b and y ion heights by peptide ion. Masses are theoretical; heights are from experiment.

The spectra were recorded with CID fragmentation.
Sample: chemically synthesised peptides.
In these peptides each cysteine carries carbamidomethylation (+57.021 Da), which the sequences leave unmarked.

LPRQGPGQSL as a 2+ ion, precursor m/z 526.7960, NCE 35
211.144:3 = b2
219.134:13 = y2
325.193:1 = b6 2+
347.193:5 = y3
353.703:1 = b7 2+
367.245:8 = b3
404.214:11 = y4
417.733:23 = b8 2+
461.249:38 = b9 2+
470.254:100 = y9 2+
495.304:20 = b4
501.267:16 = y5
552.325:18 = b5
558.288:7 = y6
649.378:3 = b6
686.347:4 = y7
706.399:8 = b7
834.458:26 = b8
842.448:10 = y8
921.490:4 = b9
939.501:5 = y9

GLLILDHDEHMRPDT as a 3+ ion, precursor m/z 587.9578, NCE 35
171.113:1 = b2
235.092:1 = y2
284.197:16 = b3
310.147:1 = y5 2+
332.145:3 = y3
378.677:4 = y6 2+
397.281:6 = b4
439.243:1 = b8 2+
443.198:15 = y7 2+
488.246:4 = y4
500.711:2 = y8 2+
503.764:1 = b9 2+
510.365:4 = b5
569.241:19 = y9 2+
572.293:3 = b10 2+
619.287:7 = y5
625.392:1 = b6
626.754:31 = y10 2+
637.814:1 = b11 2+
683.296:100 = y11 2+
715.864:2 = b12 2+
739.838:100 = y12 2+
756.346:3 = y6
762.451:1 = b7
764.390:1 = b13 2+
796.380:73 = y13 2+
821.904:2 = b14 2+
877.478:12 = b8
885.388:2 = y7
1000.415:2 = y8
1006.520:1 = b9
1137.474:1 = y9
1143.579:1 = b10
1252.501:1 = y10
1365.585:1 = y11

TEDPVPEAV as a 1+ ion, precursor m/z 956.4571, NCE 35
318.166:1 = y3
346.124:2 = b3
415.219:100 = y4
443.177:2 = b4
514.287:4 = y5
542.246:24 = b5
611.340:39 = y6
639.298:2 = b6
726.367:21 = y7
768.341:28 = b7
839.378:75 = b8
855.409:1 = y8

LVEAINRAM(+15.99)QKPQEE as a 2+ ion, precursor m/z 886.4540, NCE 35
277.103:1 = y2
342.202:1 = b3
405.162:1 = y3
413.239:3 = b4
434.256:1 = b8 2+
453.205:1 = y7 2+
502.214:61 = y4
526.324:2 = b5
566.774:1 = y9 2+
571.803:1 = b10 2+
623.796:1 = y10 2+
630.309:13 = y5
640.366:1 = b6
680.338:1 = y11 2+
684.377:7 = b12 2+
715.856:7 = y12 2+
748.406:7 = b13 2+
758.368:5 = y6
796.468:12 = b7
812.927:16 = b14 2+
829.912:2 = y14 2+
867.505:10 = b8
905.403:3 = y7
976.440:4 = y8
1014.540:13 = b9
1132.542:2 = y9
1142.599:21 = b10
1246.584:5 = y10
1270.694:100 = b11
1359.669:2 = y11
1367.746:1 = b12
1430.706:1 = y12
1495.805:1 = b13
1559.748:1 = y13

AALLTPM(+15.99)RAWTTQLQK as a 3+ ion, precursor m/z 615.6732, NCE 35
256.166:12 = b3
275.171:1 = y2
309.184:1 = y5 2+
359.708:1 = y6 2+
369.250:11 = b4
388.255:2 = y3
435.747:2 = b8 2+
470.297:19 = b5
471.266:7 = b9 2+
488.267:1 = y8 2+
516.314:2 = y4
564.305:10 = b10 2+
566.317:2 = y9 2+
567.350:2 = b6
617.362:1 = y5
639.835:1 = y10 2+
665.353:8 = b12 2+
688.361:88 = y11 2+
714.385:2 = b7
718.409:9 = y6
729.382:5 = b13 2+
738.885:100 = y12 2+
795.427:62 = y13 2+
849.953:10 = b15 2+
851.969:28 = y14 2+
870.487:1 = b8
887.488:2 = y15 2+
904.489:3 = y7
941.524:2 = b9
975.526:1 = y8
1127.603:1 = b10
1228.651:1 = b11
1329.698:1 = b12

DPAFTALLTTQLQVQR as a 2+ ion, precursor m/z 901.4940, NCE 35
284.124:2 = b3
303.178:18 = y2
402.246:57 = y3
431.193:4 = b4
487.275:1 = y8 2+
530.305:74 = y4
532.240:10 = b5
600.359:2 = y10 2+
603.277:19 = b6
643.389:75 = y5
686.401:5 = y12 2+
716.361:55 = b7
771.447:50 = y6
795.454:2 = y14 2+
829.445:100 = b8
843.981:3 = y15 2+
872.495:58 = y7
930.493:41 = b9
973.543:100 = y8
1031.541:10 = b10
1086.627:55 = y9
1159.599:32 = b11
1199.711:27 = y10
1270.748:11 = y11
1272.683:78 = b12
1371.795:16 = y12
1400.742:47 = b13
1499.810:42 = b14
1518.864:1 = y13
1589.901:1 = y14
1627.869:14 = b15

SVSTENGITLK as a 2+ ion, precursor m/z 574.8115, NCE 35
187.108:16 = b2
260.197:3 = y2
274.140:6 = b3
323.200:1 = y6 2+
361.245:21 = y3
375.187:1 = b4
387.721:1 = y7 2+
438.245:1 = y8 2+
474.329:3 = y4
481.761:40 = y9 2+
504.230:4 = b5
531.295:9 = y10 2+
531.350:9 = y5
618.273:2 = b6
645.393:16 = y6
675.294:1 = b7
774.436:12 = y7
788.378:8 = b8
875.483:12 = y8
889.426:2 = b9
962.515:100 = y9
1002.510:3 = b10
1061.584:1 = y10

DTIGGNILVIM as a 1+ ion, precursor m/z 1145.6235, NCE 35
558.252:3 = b6
588.379:1 = y5
671.336:17 = b7
702.422:1 = y6
759.443:1 = y7
784.420:16 = b8
816.465:4 = y8
883.488:90 = b9
996.572:100 = b10
1030.597:1 = y10

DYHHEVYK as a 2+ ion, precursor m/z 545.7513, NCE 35
277.111:1 = b4 2+
279.098:1 = b2
310.176:15 = y2
338.177:4 = y5 2+
391.167:3 = b6 2+
406.706:97 = y6 2+
409.245:11 = y3
416.156:23 = b3
472.698:10 = b7 2+
488.238:100 = y7 2+
538.287:18 = y4
553.215:2 = b4
675.346:58 = y5
682.258:15 = b5
781.326:25 = b6
812.405:14 = y6
944.390:31 = b7
975.468:1 = y7

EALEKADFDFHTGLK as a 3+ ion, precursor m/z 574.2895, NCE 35
201.087:3 = b2
260.197:2 = y2
278.166:9 = y5 2+
286.158:1 = b5 2+
314.171:1 = b3
317.218:7 = y3
351.700:100 = y6 2+
379.190:1 = b7 2+
409.214:13 = y7 2+
418.266:23 = y4
443.214:4 = b4
452.724:1 = b8 2+
482.748:88 = y8 2+
510.238:2 = b9 2+
540.261:9 = y9 2+
555.325:27 = y5
575.780:3 = y10 2+
639.828:18 = y11 2+
642.346:2 = b6
652.301:4 = b11 2+
702.393:21 = y6
702.825:21 = b12 2+
704.349:32 = y12 2+
731.336:3 = b13 2+
757.373:13 = b7
760.891:47 = y13 2+
787.878:26 = b14 2+
796.409:8 = y14 2+
817.420:12 = y7
904.441:1 = b8
964.489:4 = y8
1019.468:8 = b9
1079.516:1 = y9
1150.553:1 = y10
1166.536:1 = b10
1278.648:1 = y11

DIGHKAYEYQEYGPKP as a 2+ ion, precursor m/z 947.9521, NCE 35
341.218:1 = y3
398.240:3 = y4
423.199:7 = b4
491.237:1 = y8 2+
539.254:1 = b9 2+
551.294:10 = b5
561.303:8 = y5
622.331:5 = b6
637.290:1 = y10 2+
667.804:1 = b11 2+
690.346:4 = y6
736.856:2 = y12 2+
749.336:1 = b12 2+
785.394:5 = b7
805.386:4 = y13 2+
818.404:4 = y7
833.897:19 = y14 2+
890.420:100 = b15 2+
890.439:100 = y15 2+
914.437:10 = b8
981.468:11 = y8
1077.500:3 = b9
1110.510:11 = y9
1205.559:5 = b10
1273.573:18 = y10
1334.601:11 = b11
1344.611:33 = y11
1472.706:11 = y12
1497.664:8 = b12
1554.686:9 = b13
1609.765:1 = y13
1666.786:1 = y14

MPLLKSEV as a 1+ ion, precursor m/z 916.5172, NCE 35
334.161:1 = y3
342.185:28 = b3
455.269:40 = b4
462.256:25 = y4
575.340:31 = y5
583.364:64 = b5
670.396:40 = b6
688.424:11 = y6
785.477:7 = y7
799.438:100 = b7

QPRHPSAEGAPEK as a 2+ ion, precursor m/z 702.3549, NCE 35
276.155:2 = y2
373.208:77 = y3
444.245:4 = y4
452.225:3 = b8 2+
480.736:2 = b9 2+
501.267:30 = y5
516.255:5 = b10 2+
519.279:12 = b4
564.781:3 = b11 2+
589.799:75 = y11 2+
616.331:9 = b5
629.302:100 = b12 2+
630.309:30 = y6
774.401:8 = b7
885.431:24 = y9
903.443:27 = b8
1022.490:20 = y10
1031.502:56 = b10
1178.591:4 = y11
1275.644:4 = y12